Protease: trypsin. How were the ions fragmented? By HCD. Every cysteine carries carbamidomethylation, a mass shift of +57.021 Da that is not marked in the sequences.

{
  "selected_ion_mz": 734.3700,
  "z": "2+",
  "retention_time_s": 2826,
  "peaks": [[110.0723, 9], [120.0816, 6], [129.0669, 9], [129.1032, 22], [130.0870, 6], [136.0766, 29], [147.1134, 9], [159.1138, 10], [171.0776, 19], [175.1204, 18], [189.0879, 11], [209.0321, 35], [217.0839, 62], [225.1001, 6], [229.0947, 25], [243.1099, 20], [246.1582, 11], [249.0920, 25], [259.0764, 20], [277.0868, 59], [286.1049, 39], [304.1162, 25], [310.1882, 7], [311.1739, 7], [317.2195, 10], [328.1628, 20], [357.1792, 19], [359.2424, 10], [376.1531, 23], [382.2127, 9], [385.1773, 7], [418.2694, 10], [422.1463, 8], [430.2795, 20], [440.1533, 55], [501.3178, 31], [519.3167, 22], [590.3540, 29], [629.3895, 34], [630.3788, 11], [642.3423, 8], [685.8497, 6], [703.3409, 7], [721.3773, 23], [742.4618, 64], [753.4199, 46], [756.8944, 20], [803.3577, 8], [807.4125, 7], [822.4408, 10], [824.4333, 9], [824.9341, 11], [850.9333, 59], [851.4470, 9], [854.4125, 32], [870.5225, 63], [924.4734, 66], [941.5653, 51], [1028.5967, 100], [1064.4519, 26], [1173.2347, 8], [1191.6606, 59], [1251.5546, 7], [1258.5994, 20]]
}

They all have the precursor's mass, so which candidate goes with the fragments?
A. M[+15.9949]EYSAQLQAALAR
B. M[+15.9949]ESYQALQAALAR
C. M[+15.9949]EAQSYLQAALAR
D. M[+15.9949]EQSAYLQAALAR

A

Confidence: near certain
Matched peaks: 136.0766 [imm(Y)], 175.1204 [y1], 246.1582 [y2], 249.0920 [a2], 259.0764 [b2-18], 277.0868 [b2], 359.2424 [y3], 376.1531 [b3-64], 422.1463 [b3-18], 430.2795 [y4], 440.1533 [b3], 501.3178 [y5], 742.4618 [y7], 870.5225 [y8], 941.5653 [y9], 1028.5967 [y10], 1191.6606 [y11]